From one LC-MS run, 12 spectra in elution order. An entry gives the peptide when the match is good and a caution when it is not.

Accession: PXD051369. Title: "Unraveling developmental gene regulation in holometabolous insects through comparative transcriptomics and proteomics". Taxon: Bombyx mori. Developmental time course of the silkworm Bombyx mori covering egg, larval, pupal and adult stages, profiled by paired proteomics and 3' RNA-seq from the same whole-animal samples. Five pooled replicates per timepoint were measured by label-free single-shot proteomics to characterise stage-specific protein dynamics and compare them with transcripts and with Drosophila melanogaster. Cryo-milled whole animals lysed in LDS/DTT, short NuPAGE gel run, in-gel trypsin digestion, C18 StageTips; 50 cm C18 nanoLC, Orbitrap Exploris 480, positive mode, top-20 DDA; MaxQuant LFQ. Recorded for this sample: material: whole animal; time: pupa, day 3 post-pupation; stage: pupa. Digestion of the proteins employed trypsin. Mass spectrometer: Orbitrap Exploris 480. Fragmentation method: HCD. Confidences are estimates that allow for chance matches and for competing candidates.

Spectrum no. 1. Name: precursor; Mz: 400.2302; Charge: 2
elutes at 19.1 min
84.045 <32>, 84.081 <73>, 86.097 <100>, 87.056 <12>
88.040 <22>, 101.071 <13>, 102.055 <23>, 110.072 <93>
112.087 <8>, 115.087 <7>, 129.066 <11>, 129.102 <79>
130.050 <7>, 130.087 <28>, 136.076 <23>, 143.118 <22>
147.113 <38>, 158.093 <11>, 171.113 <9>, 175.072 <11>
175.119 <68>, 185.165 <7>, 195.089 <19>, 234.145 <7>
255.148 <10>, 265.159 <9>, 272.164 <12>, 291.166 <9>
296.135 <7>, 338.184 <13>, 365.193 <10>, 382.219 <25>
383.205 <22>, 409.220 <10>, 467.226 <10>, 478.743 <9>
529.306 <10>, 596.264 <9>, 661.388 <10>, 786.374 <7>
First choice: HGTLVGSK via the M+1 peak
Estimated confidence: confident, 99%
Peak assignments: 86.097 is imm(L/I) | 110.072 is imm(H) | 129.102 is y1-H2O+ | 84.081 is imm(K-NH3) | 147.113 is y1+ | 130.087 is y1-NH3+ | 195.089 is b2+ | 409.220 is b4+ | 661.388 is y7+ | 291.166 is y3+ | 296.135 is b3+ | 234.145 is y2+

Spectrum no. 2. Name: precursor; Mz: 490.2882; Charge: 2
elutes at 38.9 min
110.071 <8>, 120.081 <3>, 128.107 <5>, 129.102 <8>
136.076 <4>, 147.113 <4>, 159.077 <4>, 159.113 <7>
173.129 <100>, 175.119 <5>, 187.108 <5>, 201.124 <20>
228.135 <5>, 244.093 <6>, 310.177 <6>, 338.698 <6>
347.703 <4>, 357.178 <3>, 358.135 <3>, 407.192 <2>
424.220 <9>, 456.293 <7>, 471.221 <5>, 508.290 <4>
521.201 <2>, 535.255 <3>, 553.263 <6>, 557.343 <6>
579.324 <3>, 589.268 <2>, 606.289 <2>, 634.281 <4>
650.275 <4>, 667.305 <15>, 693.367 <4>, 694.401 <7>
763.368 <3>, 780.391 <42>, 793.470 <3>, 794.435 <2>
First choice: SVVHTPLAR
Estimated confidence: confident, 99%
Peak assignments: 110.071 is imm(H) | 694.401 is y6+ | 456.293 is y4+ | 159.113 is a2+ | 557.343 is y5+ | 338.698 is y6-H2O++ | 187.108 is b2+ | 175.119 is y1+ | 347.703 is y6++ | 793.470 is y7+

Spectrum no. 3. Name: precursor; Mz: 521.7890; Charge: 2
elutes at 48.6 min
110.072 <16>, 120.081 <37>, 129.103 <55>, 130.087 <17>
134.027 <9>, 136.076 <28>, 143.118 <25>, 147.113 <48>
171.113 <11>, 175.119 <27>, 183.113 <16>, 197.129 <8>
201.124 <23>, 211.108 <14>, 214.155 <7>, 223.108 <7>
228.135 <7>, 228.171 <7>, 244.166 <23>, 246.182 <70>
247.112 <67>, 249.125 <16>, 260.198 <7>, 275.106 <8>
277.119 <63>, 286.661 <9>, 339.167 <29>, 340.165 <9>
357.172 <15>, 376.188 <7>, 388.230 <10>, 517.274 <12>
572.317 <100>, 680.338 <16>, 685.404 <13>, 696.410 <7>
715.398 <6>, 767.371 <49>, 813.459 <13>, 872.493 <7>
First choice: EVQIPAASAR via the M+1 peak
Estimated confidence: probable, 85%
Peak assignments: 572.317 is y6+ | 339.167 is b3-H2O+ | 175.119 is y1+ | 201.124 is a2+ | 211.108 is b2-H2O+ | 685.404 is y7+ | 813.459 is y8+ | 286.661 is y6++

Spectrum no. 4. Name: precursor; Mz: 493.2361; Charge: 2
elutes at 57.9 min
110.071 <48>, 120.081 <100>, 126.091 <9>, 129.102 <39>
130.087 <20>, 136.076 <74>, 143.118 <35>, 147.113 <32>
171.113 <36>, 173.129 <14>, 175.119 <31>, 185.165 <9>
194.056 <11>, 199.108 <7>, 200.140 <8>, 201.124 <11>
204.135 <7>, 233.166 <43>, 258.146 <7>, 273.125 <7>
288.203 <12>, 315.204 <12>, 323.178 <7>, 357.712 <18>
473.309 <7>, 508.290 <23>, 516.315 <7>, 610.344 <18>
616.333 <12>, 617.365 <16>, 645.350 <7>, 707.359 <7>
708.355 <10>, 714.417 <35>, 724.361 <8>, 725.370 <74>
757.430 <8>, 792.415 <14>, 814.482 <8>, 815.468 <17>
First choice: YNMVC[+57.0215]LGK via the M+1 peak
Estimated confidence: possible, 55%
Peak assignments: 136.076 is imm(Y) | 129.102 is y1-H2O+ | 147.113 is y1+ | 130.087 is y1-NH3+ | 204.135 is y2+ | 707.359 is y6+

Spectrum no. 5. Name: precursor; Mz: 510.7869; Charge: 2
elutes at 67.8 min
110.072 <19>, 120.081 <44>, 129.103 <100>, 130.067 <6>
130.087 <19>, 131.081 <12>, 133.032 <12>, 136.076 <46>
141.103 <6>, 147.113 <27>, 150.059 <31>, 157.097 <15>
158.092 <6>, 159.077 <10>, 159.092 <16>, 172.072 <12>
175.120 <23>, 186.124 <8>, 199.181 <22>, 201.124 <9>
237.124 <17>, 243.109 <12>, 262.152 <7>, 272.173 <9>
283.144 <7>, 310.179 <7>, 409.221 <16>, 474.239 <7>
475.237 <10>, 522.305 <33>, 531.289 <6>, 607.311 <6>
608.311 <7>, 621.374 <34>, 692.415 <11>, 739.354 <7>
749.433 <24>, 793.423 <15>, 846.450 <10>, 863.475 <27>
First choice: GVNGAVLFSR via the M+1 peak
Estimated confidence: confident, 99%
Peak assignments: 129.103 is a2+ | 120.081 is imm(F) | 621.374 is y5+ | 522.305 is y4+ | 863.475 is y8+ | 749.433 is y7+ | 175.120 is y1+ | 409.221 is y3+ | 157.097 is b2+ | 243.109 is internal NGA | 172.072 is internal NG | 692.415 is y6+ | 846.450 is y8-NH3+ | 262.152 is y2+ | 158.092 is y1-NH3+

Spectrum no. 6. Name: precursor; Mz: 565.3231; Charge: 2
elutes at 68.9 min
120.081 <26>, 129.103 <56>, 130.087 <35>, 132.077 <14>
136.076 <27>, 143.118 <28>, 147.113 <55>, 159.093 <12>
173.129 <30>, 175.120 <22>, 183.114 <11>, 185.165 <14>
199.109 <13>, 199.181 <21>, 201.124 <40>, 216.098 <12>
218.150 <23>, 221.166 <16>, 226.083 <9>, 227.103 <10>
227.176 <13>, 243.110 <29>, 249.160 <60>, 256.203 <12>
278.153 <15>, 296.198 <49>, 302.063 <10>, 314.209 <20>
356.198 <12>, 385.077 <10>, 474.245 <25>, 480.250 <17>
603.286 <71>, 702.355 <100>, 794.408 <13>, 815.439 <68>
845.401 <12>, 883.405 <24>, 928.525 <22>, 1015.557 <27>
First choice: LSLLVENQGR via the M+1 peak
Estimated confidence: confident, 99%
Peak assignments: 702.355 is y6+ | 603.286 is y5+ | 815.439 is y7+ | 296.198 is b3-H2O+ | 201.124 is b2+ | 173.129 is a2+ | 243.110 is internal NQ | 1015.557 is y9+ | 474.245 is y4+ | 175.120 is y1+ | 928.525 is y8+ | 199.181 is internal LL-CO | 314.209 is b3+ | 227.176 is internal LL | 183.114 is b2-H2O+

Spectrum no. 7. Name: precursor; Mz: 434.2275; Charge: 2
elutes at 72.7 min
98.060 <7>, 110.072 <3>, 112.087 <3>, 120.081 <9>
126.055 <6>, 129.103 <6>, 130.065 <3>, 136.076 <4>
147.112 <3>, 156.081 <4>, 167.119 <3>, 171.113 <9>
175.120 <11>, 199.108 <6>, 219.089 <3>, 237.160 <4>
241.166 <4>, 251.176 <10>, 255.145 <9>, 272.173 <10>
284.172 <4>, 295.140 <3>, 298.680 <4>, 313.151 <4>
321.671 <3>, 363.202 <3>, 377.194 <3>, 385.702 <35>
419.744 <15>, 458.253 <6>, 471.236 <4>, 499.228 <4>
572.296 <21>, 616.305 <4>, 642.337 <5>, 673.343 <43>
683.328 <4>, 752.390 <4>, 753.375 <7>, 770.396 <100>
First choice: PPTNWPR
Estimated confidence: confident, 99%
Peak assignments: 770.396 is y6+ | 673.343 is y5+ | 385.702 is y6++ | 572.296 is y4+ | 175.120 is y1+ | 272.173 is y2+ | 255.145 is y2-NH3+ | 171.113 is internal PT-CO | 753.375 is y6-NH3+ | 458.253 is y3+ | 199.108 is internal PT | 752.390 is y6-H2O+ | 313.151 is internal PTN | 499.228 is internal PTNW | 112.087 is imm(R-NH3) | 167.119 is a2+ | 295.140 is internal PTN-H2O

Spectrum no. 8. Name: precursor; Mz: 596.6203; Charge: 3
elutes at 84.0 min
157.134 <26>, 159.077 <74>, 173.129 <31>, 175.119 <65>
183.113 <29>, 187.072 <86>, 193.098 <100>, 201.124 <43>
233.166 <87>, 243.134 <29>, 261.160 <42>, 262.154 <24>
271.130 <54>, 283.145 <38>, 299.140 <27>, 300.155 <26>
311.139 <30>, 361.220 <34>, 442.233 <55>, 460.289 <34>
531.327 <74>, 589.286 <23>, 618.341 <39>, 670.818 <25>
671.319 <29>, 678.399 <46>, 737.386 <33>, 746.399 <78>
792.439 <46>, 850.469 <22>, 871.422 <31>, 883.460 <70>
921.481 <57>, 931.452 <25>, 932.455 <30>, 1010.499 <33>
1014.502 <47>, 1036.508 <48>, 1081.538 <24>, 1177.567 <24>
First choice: GELFYYMHQQMIAR via the M+1 peak
Estimated confidence: confident, 99%
Peak assignments: 187.072 is b2+ | 746.399 is y6+ | 159.077 is a2+ | 883.460 is y7+ | 175.119 is y1+ | 442.233 is y7++ | 1014.502 is y8+ | 618.341 is y5+ | 671.319 is y10++ M+1 | 300.155 is b3+ | 670.818 is y10++ | 1177.567 is y9+ | 589.286 is y9++

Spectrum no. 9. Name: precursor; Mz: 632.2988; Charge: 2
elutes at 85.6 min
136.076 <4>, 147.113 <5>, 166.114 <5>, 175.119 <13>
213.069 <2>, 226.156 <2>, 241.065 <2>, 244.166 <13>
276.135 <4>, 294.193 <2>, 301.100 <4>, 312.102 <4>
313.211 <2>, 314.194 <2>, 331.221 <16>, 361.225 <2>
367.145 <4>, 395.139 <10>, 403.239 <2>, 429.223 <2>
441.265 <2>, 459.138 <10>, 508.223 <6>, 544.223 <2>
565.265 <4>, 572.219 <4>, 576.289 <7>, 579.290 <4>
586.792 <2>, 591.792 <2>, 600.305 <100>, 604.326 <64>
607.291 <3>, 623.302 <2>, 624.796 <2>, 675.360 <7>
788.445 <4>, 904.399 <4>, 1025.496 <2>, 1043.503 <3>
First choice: C[+39.9949]PAM[+15.9949]LVFDRR
Estimated confidence: possible, 40%
Peak assignments: 600.305 is precursor-CH4SO++ | 331.221 is y2+ | 175.119 is y1+ | 395.139 is b4-CH4SO+ | 459.138 is b4+ | 576.289 is y4-NH3+ | 675.360 is y5-NH3+ | 508.223 is b5-CH4SO+ | 312.102 is b3+ | 788.445 is y6-NH3+ | 572.219 is b5+ | 607.291 is b6-CH4SO+ | 314.194 is y2-NH3+ | 623.302 is precursor-H2O++ | 313.211 is y2-H2O+ | 241.065 is b2+ | 429.223 is y3-NH3+ | 403.239 is y6++ | 213.069 is a2+ | 1025.496 is b9-CH4SO+

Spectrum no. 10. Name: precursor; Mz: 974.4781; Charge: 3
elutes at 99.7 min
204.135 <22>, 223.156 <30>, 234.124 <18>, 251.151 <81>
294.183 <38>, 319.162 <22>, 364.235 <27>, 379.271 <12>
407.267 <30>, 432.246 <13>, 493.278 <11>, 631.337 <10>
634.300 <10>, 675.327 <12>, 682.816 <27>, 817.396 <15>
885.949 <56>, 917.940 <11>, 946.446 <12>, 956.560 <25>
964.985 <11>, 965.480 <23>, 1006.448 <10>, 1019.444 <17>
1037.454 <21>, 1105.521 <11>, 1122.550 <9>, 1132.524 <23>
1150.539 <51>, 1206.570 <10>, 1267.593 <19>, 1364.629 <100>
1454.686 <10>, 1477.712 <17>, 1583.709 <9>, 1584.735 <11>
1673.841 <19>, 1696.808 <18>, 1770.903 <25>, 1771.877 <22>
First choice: HIYNFTC[+57.0215]TLPPVLPSSFEGEHGYVR via the M+1 peak
Estimated confidence: probable, 90%
Peak assignments: 1364.629 is y12+ | 251.151 is b2+ | 885.949 is y16++ | 1150.539 is b9+ | 294.183 is internal PPV | 407.267 is internal LPPV | 223.156 is a2+ | 682.816 is y12++ | 1770.903 is y16+ | 1132.524 is b9-H2O+ | 1037.454 is b8+ | 1673.841 is y15+ | 1267.593 is y11+ | 1019.444 is b8-H2O+ | 1477.712 is y13+ | 817.396 is y7+ | 946.446 is y8+ | 675.327 is b5+ | 631.337 is y5+ | 634.300 is y11++ | 1122.550 is a9+

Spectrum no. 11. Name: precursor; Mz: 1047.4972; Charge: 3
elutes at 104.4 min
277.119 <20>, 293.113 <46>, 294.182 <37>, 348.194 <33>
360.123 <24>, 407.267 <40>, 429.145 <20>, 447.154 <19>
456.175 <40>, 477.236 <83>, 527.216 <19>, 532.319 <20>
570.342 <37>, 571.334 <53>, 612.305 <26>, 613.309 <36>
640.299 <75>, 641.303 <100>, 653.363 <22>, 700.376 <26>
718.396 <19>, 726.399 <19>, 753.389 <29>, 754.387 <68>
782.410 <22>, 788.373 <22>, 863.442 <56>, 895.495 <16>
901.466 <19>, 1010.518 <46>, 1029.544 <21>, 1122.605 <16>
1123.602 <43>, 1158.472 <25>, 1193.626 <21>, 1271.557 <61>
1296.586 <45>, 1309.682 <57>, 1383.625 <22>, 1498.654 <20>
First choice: SVDENFDVHDIPM[+15.9949]DSIWLDIEYTNKK via the M+1 peak
Estimated confidence: probable, 85%
Peak assignments: 1271.557 is b11+ | 1309.682 is y10+ | 1010.518 is y8+ | 1123.602 is y9+ | 1158.472 is b10+ | 360.123 is internal PM[+15.9949]D | 653.363 is y5+ | 782.410 is y6+ | 447.154 is internal PM[+15.9949]DS | 527.216 is b5-H2O+ | 895.495 is y7+

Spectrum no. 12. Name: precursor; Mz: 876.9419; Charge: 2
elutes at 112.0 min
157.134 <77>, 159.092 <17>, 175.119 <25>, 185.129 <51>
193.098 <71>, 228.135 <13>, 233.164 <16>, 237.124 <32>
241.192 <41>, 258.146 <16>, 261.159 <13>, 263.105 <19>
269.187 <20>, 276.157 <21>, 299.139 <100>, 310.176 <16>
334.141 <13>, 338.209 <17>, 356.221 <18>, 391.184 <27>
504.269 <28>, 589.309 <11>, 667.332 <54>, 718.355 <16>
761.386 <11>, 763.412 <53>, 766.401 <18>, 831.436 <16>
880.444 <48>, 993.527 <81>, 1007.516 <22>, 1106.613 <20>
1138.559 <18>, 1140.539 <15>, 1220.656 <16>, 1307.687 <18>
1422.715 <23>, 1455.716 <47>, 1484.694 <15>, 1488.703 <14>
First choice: [+42.0106]-IISMQMGGDLQQVYK
Estimated confidence: unlikely, 35%
Peak assignments: 241.192 is a2+ | 504.269 is y9++ | 1007.516 is y9+ | 269.187 is b2+ | 1138.559 is y10+ | 356.221 is b3+ | 338.209 is b3-H2O+ | 310.176 is y2+ | 1484.694 is y13+